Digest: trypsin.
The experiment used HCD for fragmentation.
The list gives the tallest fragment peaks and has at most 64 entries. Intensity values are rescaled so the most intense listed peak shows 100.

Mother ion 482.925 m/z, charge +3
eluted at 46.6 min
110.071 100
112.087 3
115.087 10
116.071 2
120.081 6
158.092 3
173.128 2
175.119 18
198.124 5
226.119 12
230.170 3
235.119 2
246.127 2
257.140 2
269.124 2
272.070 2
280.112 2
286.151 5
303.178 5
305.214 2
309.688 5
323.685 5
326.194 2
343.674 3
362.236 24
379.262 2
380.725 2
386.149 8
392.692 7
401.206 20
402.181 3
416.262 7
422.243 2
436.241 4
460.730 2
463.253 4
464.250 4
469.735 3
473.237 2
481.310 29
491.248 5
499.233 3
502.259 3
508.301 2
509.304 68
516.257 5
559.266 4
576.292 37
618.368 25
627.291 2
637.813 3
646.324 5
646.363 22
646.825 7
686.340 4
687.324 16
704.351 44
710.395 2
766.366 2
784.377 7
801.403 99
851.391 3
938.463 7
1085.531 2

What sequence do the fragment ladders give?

The precursor appears at m/z 482.925 with charge 3+; its neutral mass is 1445.753 Da.

Series: y; read from: C-terminus; start: water plus a proton (19.018):
y1 175.119: +156.101 = R
y2 303.178: +128.059 = Q
y3 416.262: +113.084 = L/I
y4 576.292: +160.030 = C(+57.02)
y5 704.351: +128.059 = Q
y6 801.403: +97.052 = P
y7 938.463: +137.060 = H
y8 1085.531: +147.068 = F
Step from the last y ion to MH+: 361.23 = G with the terminal +304.21

Stepping through the b ions from the N-terminus, beginning from a proton (1.007):
b1 362.236: +361.229 = G with the terminal +304.21
b2 509.304: +147.068 = F
b3 646.363: +137.059 = H

The peptide comes out as (tmtpro)-GFHPQC(cam)LQR, calculated mass 1445.752 Da. The masses do not tell L from I, so that choice is not read from the ladders.

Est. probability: 0.99
Peak labels: H immonium at 110.071; R-NH3 immonium at 112.087; F immonium at 120.081; y1-NH3 at 158.092; y1 at 175.119; int PQ-CO at 198.124; int PQ at 226.119; int HP at 235.119; y2-NH3 at 286.151; y2 at 303.178; tag ion at 305.214; b3²⁺ at 323.685; b1 at 362.236; int PQC(cam) at 386.149; y6-NH3²⁺ at 392.692; y6²⁺ at 401.206; int QC(cam)L at 402.181; y3 at 416.262; b5²⁺ at 436.241; y7²⁺ at 469.735; a2 at 481.310; int PQC(cam)L at 499.233; b2 at 509.304; b6²⁺ at 516.257; y4-NH3 at 559.266; y4 at 576.292; a3 at 618.368; int PQC(cam)LQ at 627.291; b3 at 646.363; y5-NH3 at 687.324; y5 at 704.351; y6-NH3 at 784.377; y6 at 801.403; y7 at 938.463; y8 at 1085.531